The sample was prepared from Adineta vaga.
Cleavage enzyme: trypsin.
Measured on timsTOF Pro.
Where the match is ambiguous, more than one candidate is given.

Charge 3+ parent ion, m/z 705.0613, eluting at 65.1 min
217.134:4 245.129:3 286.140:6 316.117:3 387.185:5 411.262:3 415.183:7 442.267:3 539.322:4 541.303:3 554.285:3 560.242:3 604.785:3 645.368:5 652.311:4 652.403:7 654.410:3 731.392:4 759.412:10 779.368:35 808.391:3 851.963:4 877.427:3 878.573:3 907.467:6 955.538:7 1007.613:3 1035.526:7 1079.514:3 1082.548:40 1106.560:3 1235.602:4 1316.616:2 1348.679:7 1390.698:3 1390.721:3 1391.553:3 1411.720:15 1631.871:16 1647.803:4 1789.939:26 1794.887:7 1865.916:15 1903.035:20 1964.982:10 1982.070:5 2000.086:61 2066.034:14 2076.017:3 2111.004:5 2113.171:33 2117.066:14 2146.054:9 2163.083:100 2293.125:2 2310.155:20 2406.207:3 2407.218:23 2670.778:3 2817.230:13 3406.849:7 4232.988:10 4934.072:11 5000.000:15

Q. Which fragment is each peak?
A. 2000.086 y19 | 779.368 y7 | 2113.171 p | 1789.939 y17 | 1903.035 y18 | 1631.871 y15 | 1035.526 y9 | 652.403 b7 | 1348.679 y12 | 907.467 y8 | 1982.070 y19-H2O | 851.963 y16++ | 539.322 b6 | 731.392 y13++ | 1235.602 y11 | 1106.560 y10 | 411.262 b4 | 878.573 b9 | 1007.613 b10

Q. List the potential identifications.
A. {"IPLSAGLLLEAQKPGTYGER": 0.99}

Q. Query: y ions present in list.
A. y7, y8, y9, y10, y11, y12, y13, y15, y16, y17, y18 and y19.

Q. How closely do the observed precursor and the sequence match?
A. theoretical_mz=705.0599; error=+2.0 ppm.

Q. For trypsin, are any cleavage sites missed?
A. It has none.